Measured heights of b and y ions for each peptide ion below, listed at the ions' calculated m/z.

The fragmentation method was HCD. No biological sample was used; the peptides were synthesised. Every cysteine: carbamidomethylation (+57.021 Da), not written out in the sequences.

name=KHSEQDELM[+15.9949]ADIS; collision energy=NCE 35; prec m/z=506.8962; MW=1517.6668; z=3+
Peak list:
106.05	100 y1
110.07	24 imm H
219.13	18 y2
241.62	2 b4^2+
266.16	16 b2
353.19	6 b3
363.16	10 b6^2+
427.69	36 b7^2+
482.24	6 b4
484.23	82 b8^2+
557.75	79 b9^2+
593.26	17 b10^2+
610.29	12 b5
650.78	32 b11^2+
707.32	3 b12^2+
725.32	13 b6
854.36	25 b7
967.45	33 b8
1114.48	2 b9
1300.55	3 b11

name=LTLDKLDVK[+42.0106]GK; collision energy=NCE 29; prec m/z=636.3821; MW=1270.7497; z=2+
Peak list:
147.11	14 y1
204.13	43 y2
215.14	51 b2
374.24	32 y3
415.26	17 y7^2+
443.25	21 b4
472.77	22 y8^2+
473.31	33 y4
529.32	98 y9^2+
571.34	14 b5
579.84	100 y10^2+
588.34	43 y5
684.43	15 b6
701.42	70 y6
799.46	19 b7
829.51	43 y7
898.52	13 b8
944.54	65 y8
1057.63	51 y9
1068.63	18 b9
1125.65	5 b10
1158.67	10 y10

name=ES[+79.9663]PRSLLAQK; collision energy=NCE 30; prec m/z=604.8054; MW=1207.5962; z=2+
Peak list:
147.11	41 y1
275.17	12 y2
346.21	23 y3
456.78	100 y8^2+
459.29	5 y4
659.41	6 y6
1062.50	8 b9

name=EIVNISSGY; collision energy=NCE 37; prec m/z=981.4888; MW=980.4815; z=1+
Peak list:
182.08	15 y1
239.10	22 y2
243.13	100 b2
326.13	7 y3
342.20	32 b3
413.17	4 y4
456.25	25 b4
526.25	1 y5
569.33	6 b5

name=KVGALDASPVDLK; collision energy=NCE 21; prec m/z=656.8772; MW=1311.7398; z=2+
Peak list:
147.11	14 y1
228.17	14 b2
260.20	100 y2
356.23	6 b4
375.22	8 y3
469.31	12 b5
527.28	8 b11^2+
571.34	9 y5
583.82	5 b12^2+
584.34	22 b6
592.83	14 y12^2+
655.38	8 b7
658.38	10 y6
729.41	22 y7
742.41	10 b8
844.44	18 y8
957.53	12 y9
1053.56	77 b11
1085.58	36 y11
1166.64	13 b12
1184.65	27 y12

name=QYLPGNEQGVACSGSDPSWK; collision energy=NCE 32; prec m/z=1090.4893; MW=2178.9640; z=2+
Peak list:
147.11	6 y1
292.13	44 b2
333.19	17 y2
405.21	35 b3
420.22	7 y3
517.28	100 y4
632.30	5 y5
776.36	11 y7
802.37	3 b7
863.39	16 y8
888.39	31 y17^2+
944.93	7 y18^2+
1023.42	17 y9
1094.46	29 y10
1193.53	6 y11
1250.55	20 y12
1378.61	10 y13
1507.65	5 y14
1678.71	4 y16
1775.77	19 y17

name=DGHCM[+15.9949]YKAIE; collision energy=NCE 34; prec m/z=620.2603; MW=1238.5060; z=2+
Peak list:
148.06	62 y1
173.06	1 b2
261.14	49 y2
310.11	43 b3
332.18	3 y3
390.63	1 b6^2+
454.67	23 b7^2+
460.28	10 y4
470.15	20 b4
490.19	100 b8^2+
534.24	12 y8^2+
546.73	20 b9^2+
562.75	7 y9^2+
617.18	20 b5
623.34	6 y5
770.38	3 y6
780.24	29 b6
908.34	12 b7
930.41	6 y7
979.38	9 b8

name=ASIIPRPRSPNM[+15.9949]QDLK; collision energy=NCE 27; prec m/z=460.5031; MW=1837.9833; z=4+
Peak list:
147.11	8 y1
159.08	10 b2
260.20	35 y2
485.59	9 y12^3+
523.28	17 y13^3+
560.98	70 y14^3+
589.99	100 y15^3+
601.30	1 y10^2+
727.88	4 y12^2+

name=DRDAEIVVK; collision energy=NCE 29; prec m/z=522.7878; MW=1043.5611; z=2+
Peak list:
147.11	75 y1
246.18	67 y2
272.14	3 b2
294.12	1 b5^2+
345.25	11 y3
350.67	7 b6^2+
387.16	5 b3
400.20	13 b7^2+
449.74	2 b8^2+
458.33	10 y4
465.27	69 y8^2+
587.24	35 b5
658.41	3 y6
700.33	66 b6
773.44	4 y7
799.39	100 b7
898.46	43 b8

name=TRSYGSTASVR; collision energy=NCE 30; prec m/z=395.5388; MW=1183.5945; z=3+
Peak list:
175.12	26 y1
216.63	2 y4^2+
258.16	11 b2
267.16	2 y5^2+
274.19	13 y2
283.14	2 b5^2+
345.19	15 b3
361.22	100 y3
432.26	78 y4
508.25	15 b4
533.30	24 y5
565.27	46 b5
620.34	4 y6
652.30	18 b6
677.36	3 y7
753.35	6 b7